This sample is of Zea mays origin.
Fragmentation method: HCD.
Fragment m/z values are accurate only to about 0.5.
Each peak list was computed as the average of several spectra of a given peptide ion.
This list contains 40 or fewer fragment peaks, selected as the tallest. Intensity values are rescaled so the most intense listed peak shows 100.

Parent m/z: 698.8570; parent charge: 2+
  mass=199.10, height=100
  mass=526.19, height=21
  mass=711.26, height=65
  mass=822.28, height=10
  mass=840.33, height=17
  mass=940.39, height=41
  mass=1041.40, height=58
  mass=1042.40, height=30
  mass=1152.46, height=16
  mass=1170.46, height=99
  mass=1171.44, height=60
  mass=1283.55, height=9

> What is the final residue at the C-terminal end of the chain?
R, arginine.

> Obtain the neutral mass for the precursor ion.
With 1.00728 as the proton mass, (m/z − 1.00728) × 2 = 1395.699 Da.

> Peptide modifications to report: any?
Modifications to report: none.

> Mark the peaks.
526.19: y4 | 711.26: y6 | 940.39: y8 | 1041.40: y9 | 1170.46: y10 | 1283.55: y11 | 822.28: y7-NH3 | 1152.46: y10-H2O | 199.10: a2 | 1042.40: y9 13C | 1171.44: y10 13C

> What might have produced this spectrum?
IIETTQGQSTYR (prob. 99%)